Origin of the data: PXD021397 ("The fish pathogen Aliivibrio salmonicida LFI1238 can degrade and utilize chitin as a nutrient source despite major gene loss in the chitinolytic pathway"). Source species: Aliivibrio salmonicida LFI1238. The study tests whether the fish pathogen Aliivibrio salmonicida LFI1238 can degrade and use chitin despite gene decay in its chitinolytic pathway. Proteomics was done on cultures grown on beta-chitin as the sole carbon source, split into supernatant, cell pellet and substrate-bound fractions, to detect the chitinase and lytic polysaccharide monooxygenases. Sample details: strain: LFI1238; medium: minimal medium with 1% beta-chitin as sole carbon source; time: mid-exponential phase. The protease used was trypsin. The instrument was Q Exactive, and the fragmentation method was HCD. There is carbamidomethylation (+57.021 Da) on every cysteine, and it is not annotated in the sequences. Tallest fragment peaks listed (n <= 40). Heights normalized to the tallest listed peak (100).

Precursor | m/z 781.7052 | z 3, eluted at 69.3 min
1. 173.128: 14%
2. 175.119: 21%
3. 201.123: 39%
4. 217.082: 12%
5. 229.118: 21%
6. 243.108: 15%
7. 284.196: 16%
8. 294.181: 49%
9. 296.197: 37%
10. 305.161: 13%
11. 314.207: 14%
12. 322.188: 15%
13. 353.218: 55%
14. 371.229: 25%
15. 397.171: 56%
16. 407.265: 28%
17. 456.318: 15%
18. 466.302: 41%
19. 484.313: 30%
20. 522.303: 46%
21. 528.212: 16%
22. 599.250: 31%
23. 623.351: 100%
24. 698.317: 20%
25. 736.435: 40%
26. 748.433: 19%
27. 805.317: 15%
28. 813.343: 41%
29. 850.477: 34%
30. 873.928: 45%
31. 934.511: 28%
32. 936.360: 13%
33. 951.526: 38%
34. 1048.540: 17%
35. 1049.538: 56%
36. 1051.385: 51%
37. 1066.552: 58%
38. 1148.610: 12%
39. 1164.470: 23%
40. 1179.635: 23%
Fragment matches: y1 (175.119), y2 (322.188), y4 (522.303), y5 (623.351), y6 (736.435), y7 (850.477), y8 (951.526), y9 (1066.552), y10 (1179.635), b6 (805.317), b7 (936.360), b8 (1051.385), b9 (1164.470), y2-NH3 (305.161), y9-H2O (1048.540), internal-DT (217.082), internal-DI (229.118)
First choice: MKDDEWMDILDTNLTSIFR [0.99]
Modified residues: none; Formula: C102H159N25O34S2; Explained intensity: 43%; Cleavages seen: 12 of 18; Protein match: 3-oxoacyl-[acyl-carrier-protein] reductase (fabG, B6EJ00); Location: 99-117; Observed mass: 2342.094 Da
Probably mixed in: ISLLGIPPSDMAVDWNQVIFK/3 at m/z 781.75, with b2 (201.123), y2 (294.181), b3 (314.207), y3 (407.265), b5 (484.313), y6 (748.433), y7 (934.511), y8 (1049.538), y9 (1148.610)